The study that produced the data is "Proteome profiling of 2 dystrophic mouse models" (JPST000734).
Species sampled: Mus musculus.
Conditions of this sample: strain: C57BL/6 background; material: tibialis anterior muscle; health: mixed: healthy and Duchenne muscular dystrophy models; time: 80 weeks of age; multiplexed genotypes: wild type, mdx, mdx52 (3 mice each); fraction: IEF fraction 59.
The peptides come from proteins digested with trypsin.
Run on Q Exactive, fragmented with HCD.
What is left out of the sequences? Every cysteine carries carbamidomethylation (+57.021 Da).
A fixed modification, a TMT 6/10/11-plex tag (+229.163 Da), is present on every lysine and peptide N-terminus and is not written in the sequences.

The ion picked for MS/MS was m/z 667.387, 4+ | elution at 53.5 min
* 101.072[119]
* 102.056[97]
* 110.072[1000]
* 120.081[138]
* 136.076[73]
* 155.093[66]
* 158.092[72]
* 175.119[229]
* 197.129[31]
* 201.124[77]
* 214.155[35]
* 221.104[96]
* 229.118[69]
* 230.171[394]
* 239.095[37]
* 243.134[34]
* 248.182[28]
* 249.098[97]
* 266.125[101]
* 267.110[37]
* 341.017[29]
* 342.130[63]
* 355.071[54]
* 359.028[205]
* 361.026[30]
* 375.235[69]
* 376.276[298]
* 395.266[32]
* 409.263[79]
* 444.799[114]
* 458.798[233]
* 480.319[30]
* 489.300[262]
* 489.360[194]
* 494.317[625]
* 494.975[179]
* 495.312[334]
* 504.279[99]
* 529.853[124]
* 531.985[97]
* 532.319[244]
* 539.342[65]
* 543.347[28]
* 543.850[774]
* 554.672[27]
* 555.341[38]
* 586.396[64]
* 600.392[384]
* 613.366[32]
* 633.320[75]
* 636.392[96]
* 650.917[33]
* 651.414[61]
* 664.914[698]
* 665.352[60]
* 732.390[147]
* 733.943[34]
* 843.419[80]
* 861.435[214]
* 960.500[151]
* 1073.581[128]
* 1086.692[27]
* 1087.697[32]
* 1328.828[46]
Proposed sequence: EKTVAVLEHQLVEVEETVR - high, 99%
Mods: only the fixed ones
Calculated monoisotopic mass: 2665.5056 Da
Explained intensity: 69%
Cleavages seen: 15 of 18
Measured neutral mass: 2665.519 Da
Order not fixed by the main ion series: E1-T3, T17-V18
Fragment ions: 101.07 (Imm-Q), 102.06 (Imm-E), 110.07 (Imm-H), 158.09 (y1-17), 175.12 (y1), 201.12 (TV internal), 229.12 (VE internal), 230.17 (whole tag), 243.13 (LE internal), 249.10 (EH-18 internal), 266.13 (HQ internal), 267.11 (EH internal), 375.24 (y3), 409.26 (b3^2), 458.80 (b4^2), 489.30 (b9^3), 494.32 (b5^2), 504.28 (y4), 531.99 (b10^3), 543.85 (b6^2), 600.39 (b7^2), 633.32 (y5), 664.91 (b8^2), 732.39 (y6), 843.42 (y7-18), 861.44 (y7), 960.50 (y8), 1073.58 (y9), 1086.69 (b6), 1087.70 (b6 isotope), 1328.83 (b8)